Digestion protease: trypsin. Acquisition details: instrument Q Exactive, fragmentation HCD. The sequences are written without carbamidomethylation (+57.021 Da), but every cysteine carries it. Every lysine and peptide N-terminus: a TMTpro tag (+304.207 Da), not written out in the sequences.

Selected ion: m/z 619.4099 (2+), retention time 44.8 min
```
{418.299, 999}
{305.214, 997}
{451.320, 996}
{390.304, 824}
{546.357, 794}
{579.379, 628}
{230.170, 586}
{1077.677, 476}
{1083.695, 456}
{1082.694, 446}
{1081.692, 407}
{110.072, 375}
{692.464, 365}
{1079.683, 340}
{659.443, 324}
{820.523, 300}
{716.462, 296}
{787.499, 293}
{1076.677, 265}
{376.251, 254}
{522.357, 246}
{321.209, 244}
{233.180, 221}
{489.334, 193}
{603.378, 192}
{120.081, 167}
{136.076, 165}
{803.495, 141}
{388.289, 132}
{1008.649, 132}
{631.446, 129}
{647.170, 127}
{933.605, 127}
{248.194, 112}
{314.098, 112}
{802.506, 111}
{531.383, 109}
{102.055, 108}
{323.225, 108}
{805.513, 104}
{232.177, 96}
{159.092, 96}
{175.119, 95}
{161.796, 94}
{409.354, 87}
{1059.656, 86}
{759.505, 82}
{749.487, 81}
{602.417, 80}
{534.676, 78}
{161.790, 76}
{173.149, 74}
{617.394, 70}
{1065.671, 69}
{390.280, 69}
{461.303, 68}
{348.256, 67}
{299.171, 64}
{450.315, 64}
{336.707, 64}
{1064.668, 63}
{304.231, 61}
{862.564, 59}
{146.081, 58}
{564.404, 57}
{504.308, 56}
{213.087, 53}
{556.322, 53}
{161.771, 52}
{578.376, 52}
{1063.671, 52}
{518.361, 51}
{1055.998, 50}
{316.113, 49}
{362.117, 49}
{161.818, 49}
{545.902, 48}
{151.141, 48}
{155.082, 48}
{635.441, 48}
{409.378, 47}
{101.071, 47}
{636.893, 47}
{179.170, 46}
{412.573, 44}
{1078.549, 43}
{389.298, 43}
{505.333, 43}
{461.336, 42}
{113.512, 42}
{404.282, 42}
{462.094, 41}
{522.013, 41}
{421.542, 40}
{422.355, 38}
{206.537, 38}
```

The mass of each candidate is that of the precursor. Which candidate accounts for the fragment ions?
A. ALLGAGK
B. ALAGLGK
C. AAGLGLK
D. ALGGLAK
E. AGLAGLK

Answer: D
The b and y ion matches total 9 for A, 7 for B, 7 for C, 12 for D and 8 for E.

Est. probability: 99%
Marked peaks:
ion	m/z
y1	451.320
y2	522.357
y3	635.441
y4	692.464
y5	749.487
y6	862.564
b1	376.251
b2	489.334
b3	546.357
b4	603.378
b5	716.462
b6	787.499
y2-NH3	505.333
a1	348.256
a2	461.336
a3	518.361
a6	759.505
internal GGLA	299.171
whole tag	305.214